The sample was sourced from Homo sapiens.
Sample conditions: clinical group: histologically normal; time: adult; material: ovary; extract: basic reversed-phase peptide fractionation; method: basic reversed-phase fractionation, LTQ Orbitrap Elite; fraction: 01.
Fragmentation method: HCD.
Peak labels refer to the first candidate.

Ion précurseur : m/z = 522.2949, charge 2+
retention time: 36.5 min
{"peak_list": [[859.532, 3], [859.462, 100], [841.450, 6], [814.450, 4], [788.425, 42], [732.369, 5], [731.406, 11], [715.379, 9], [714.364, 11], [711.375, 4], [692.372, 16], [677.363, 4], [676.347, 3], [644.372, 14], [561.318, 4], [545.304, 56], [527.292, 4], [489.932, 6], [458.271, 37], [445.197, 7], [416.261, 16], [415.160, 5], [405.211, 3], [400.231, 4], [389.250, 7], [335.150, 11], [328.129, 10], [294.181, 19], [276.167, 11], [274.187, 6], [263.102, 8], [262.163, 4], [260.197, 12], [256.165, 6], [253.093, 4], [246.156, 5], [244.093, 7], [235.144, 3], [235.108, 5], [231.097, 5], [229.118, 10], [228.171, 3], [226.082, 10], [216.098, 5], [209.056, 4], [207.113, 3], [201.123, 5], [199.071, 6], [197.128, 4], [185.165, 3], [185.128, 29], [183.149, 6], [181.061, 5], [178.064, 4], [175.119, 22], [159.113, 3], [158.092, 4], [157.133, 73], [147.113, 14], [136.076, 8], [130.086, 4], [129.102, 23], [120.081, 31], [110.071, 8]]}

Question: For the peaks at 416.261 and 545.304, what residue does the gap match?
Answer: The difference is 129.043, which corresponds to glutamate (E), residue mass 129.043.

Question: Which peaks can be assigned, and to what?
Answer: 859.462: y9, 157.133: a2, 545.304: y5, 788.425: y8, 185.128: b2, 175.119: y1, 416.261: y4, 644.372: y6, 731.406: y7, 229.118: internal VE, 256.165: b3, 841.450: y9-H2O, 201.123: internal VE-CO, 216.098: internal AGS, 246.156: y2, 158.092: y1-NH3, 527.292: y5-H2O, 228.171: a3

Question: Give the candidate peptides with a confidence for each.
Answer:
1) AIAGSVEAVAR 99%

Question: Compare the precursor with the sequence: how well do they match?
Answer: m/z (calc) = 522.2958; error = -1.8 ppm.

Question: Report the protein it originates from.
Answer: Phospholysine phosphohistidine inorganic pyrophosphate phosphatase (LHPP, Q9H008), residues 32 to 42.